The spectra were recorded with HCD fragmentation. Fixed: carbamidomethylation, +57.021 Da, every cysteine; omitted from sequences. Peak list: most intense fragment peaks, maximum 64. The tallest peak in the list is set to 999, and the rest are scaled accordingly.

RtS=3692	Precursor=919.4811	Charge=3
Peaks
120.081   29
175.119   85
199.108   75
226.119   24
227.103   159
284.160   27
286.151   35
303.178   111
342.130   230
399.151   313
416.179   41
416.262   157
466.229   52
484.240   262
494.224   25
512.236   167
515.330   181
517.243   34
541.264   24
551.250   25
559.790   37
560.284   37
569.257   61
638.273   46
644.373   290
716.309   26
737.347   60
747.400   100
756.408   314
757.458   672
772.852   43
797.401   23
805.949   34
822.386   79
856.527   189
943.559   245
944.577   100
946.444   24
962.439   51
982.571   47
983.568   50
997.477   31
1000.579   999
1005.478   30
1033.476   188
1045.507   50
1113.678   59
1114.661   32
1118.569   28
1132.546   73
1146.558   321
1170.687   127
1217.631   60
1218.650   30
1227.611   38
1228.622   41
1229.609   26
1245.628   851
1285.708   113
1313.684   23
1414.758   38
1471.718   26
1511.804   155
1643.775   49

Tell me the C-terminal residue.
Arginine [R].

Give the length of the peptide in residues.
The peptide is 25 residues long.

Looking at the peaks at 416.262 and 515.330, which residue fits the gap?
The gap amounts to 99.068; the matching residue is valine (V) at residue mass 99.068.

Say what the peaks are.
y1 +R = 175.119, y2 +Q = 303.178, y3 +L = 416.262, y4 +V = 515.330, y5 +E = 644.373, y6 +I = 757.458, y7 +V = 856.527, y8 +S = 943.559, y9 +G = 1000.579, y11 +GI = 1170.687, y12 +D = 1285.708, y13 +E = 1414.758, y14 +P = 1511.804, y14^2 = 756.408, y15^2 +V = 805.949, b8 = 962.439, b9 +A = 1033.476, b9^2 = 517.243, b10 +L = 1146.558, b11 +V = 1245.628, b13 +PE = 1471.718, b15 +DG = 1643.775, b15^2 = 822.386, y2-NH3 = 286.151, y9-H2O = 982.571, y14-H2O^2 = 747.400, b3-H2O = 284.160, a9 = 1005.478, a10 = 1118.569, a11 = 1217.631, internal PE-CO = 199.108, internal PE = 227.103, internal PED = 342.130, internal PEDG = 399.151, internal PEDGI = 512.236, internal PEDGIG = 569.257, Imm-F = 120.081, y9-H2O 13C = 983.568

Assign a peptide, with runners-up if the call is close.
ISTFNFDHALVPEDGIGSVIEVLQR
Confidence in the match: very high

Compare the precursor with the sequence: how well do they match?
The computed m/z is 919.4800; the error is therefore +1.2 ppm.

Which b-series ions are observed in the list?
b8, b9, b10, b11, b13 and b15.

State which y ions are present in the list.
y1, y2, y3, y4, y5, y6, y7, y8, y9, y11, y12, y13, y14 and y15.